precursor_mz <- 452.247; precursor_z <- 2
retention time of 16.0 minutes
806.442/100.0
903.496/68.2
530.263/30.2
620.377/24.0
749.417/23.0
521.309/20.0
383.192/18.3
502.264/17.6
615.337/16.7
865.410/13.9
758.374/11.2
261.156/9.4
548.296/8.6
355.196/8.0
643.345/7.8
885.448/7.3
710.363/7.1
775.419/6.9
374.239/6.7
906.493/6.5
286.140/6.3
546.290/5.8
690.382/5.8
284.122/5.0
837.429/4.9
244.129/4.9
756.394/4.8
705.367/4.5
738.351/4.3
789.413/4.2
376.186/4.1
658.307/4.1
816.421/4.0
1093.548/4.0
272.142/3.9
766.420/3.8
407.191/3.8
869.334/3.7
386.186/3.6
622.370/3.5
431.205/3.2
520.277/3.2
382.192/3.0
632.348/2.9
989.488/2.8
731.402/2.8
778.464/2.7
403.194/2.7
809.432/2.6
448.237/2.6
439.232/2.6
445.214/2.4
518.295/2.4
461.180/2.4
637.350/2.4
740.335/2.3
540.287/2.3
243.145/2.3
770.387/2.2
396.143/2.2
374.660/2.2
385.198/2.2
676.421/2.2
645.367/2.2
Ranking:
1. PGEVFINK, probability 99%
Elemental formula: C42H66N10O12
Share of listed intensity explained: 65%
From protein: Splicing factor, proline- and glutamine-rich (Sfpq, Q8VIJ6)
Residues: 315-322
Organism: Mus musculus
Observed mass: 902.479 Da
Order not fixed by the main ion series: N7-K8
Peak annotations: {"y2-H2O": 243.15, "y2-NH3": 244.13, "y2": 261.16, "b3": 284.12, "int GEV": 286.14, "a4": 355.20, "y3": 374.24, "int EVF": 376.19, "b4": 383.19, "a5": 502.26, "y4": 521.31, "b5": 530.26, "y5": 620.38, "b6": 643.35, "y6-H2O": 731.40, "y6": 749.42, "y7-NH3": 789.41, "y7": 806.44, "parent": 903.50}

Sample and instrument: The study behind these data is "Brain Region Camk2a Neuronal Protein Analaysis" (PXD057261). The sample derives from Mus musculus. Conditions of this sample: extract: BONCAT-labelled protein enrichment (DBCO beads). The protease here was trypsin. MS used: timsTOF Pro.